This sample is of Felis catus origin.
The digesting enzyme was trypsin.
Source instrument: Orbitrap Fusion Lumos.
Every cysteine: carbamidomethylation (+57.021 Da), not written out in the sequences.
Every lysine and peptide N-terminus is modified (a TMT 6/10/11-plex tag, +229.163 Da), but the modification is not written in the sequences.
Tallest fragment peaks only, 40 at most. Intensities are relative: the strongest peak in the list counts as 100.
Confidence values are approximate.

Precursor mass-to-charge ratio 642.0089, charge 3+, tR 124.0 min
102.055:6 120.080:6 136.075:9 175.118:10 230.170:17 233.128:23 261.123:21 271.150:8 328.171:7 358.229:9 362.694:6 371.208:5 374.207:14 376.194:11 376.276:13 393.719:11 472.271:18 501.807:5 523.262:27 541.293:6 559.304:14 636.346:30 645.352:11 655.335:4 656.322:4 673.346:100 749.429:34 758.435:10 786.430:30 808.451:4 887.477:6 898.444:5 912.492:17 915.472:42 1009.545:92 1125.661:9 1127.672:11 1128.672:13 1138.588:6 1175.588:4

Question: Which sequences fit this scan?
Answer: QNSNIEPYLIFSNR (0.99)

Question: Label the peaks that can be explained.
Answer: [(175.12, "y1"), (376.19, "y3"), (523.26, "y4"), (636.35, "y5"), (749.43, "y6"), (912.49, "y7"), (1009.55, "y8"), (1138.59, "y9"), (358.23, "b1"), (472.27, "b2"), (559.30, "b3"), (673.35, "b4"), (786.43, "b5"), (915.47, "b6"), (1175.59, "b8"), (271.15, "y2-H2O"), (541.29, "b3-H2O"), (655.34, "b4-H2O"), (656.32, "b4-NH3"), (898.44, "b6-NH3"), (645.35, "a4"), (758.44, "a5"), (887.48, "a6"), (233.13, "int PY-CO"), (261.12, "int PY"), (374.21, "int PYL"), (102.06, "Imm-E"), (120.08, "Imm-F"), (136.08, "Imm-Y"), (230.17, "whole tag")]

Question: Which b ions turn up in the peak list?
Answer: b1, b2, b3, b4, b5, b6 and b8.

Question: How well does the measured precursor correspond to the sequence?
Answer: Calculated m/z: 642.0090; error: -0.2 ppm.

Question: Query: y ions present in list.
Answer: y1, y3, y4, y5, y6, y7, y8 and y9.